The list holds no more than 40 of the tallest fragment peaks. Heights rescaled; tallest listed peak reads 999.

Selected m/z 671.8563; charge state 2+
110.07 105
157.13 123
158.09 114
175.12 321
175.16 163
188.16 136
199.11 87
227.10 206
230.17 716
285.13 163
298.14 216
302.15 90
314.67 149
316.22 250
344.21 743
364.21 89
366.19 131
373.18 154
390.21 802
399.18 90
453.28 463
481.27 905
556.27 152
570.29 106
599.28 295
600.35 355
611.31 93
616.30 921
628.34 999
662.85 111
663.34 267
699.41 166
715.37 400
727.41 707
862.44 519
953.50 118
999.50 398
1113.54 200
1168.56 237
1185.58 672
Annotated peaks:
* 175.12 = y1
* 390.21 = y4
* 616.30 = y6
* 715.37 = y7
* 862.44 = y8
* 999.50 = y9
* 344.21 = b1
* 481.27 = b2
* 628.34 = b3
* 727.41 = b4
* 953.50 = b6
* 158.09 = y1-NH3
* 302.15 = y3-NH3
* 373.18 = y4-NH3
* 599.28 = y6-NH3
* 611.31 = b3-NH3
* 316.22 = a1
* 453.28 = a2
* 600.35 = a3
* 699.41 = a4
* 662.85 = precursor-H2O^2+
* 663.34 = precursor-NH3^2+
* 199.11 = int(PE-CO)
* 227.10 = int(PE)
* 285.13 = int(HF)
* 298.14 = int(PEA)
* 110.07 = Imm-H
* 230.17 = cleaved tag
Assignment: (tmt)-NHFVPEAGSR, high, 99%
Formula: C56[13C]4H92N17[15N]O17
Precursor mass error: -0.9 ppm
Source protein: Collagen alpha-3(VI) chain (Col6a3, E9PWQ3)
Location: 1726-1735
Species: Mus musculus
Observed mass: 1341.698 Da
Order taken from the database: P5-E6, A7-S9

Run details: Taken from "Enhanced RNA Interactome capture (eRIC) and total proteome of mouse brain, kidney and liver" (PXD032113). The sample was obtained from Mus musculus. Organ cryosections UV-crosslinked (254 nm) or not, lysed, poly(A) RNPs captured on LNA2.T beads and RNase-eluted; SP3 digestion, TMT10plex labelling, high-pH fractionation; nano-LC C18 on Orbitrap Fusion Lumos, positive DDA. Sample details: strain: C57BL/6J; genotype: wild type. Enzymatic digestion was performed using trypsin. Data acquired on Orbitrap Fusion Lumos.